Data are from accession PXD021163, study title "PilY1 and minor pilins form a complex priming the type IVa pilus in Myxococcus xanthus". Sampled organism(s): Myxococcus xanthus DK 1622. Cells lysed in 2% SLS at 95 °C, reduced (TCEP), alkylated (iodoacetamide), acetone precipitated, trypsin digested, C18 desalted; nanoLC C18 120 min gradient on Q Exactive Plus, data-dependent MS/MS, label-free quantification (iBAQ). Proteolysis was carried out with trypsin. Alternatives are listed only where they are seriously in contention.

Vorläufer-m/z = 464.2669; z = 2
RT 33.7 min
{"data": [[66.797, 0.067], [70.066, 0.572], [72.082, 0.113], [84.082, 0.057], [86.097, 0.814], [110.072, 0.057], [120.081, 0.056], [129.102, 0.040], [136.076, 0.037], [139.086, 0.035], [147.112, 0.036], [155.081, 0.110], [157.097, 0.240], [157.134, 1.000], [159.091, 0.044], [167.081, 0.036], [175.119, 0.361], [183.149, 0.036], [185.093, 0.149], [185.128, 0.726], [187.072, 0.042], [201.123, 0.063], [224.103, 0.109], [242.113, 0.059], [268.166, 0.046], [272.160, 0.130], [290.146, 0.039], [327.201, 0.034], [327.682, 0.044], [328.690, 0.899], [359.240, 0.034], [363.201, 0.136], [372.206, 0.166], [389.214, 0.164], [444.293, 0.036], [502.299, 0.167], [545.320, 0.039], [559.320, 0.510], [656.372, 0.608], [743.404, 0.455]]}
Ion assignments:
ion	m/z
y1	175.119
y2	290.146
y3	389.214
y4	502.299
y5	559.320
y6	656.372
y6^2	328.690
y7	743.404
y7^2	372.206
b2	185.128
b3	272.160
y7-H2O^2	363.201
a2	157.134
int. PG	155.081
int. SP-CO	157.097
int. SP-H2O	167.081
int. SP	185.093
int. LS	201.123
int. SPG-H2O	224.103
int. SPG	242.113
int. PGL	268.166
immonium P	70.066
immonium V	72.082
immonium L/I	86.097
Best hit: ALSPGLVDR
Reliability: 0.99
Close rivals: none close
Mods: none; Calculated monoisotopic mass: 926.5185 Da; Intensity explained: 92%; Backbone bonds with an ion: 7 of 8; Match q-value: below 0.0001; Measured neutral mass: 926.519 Da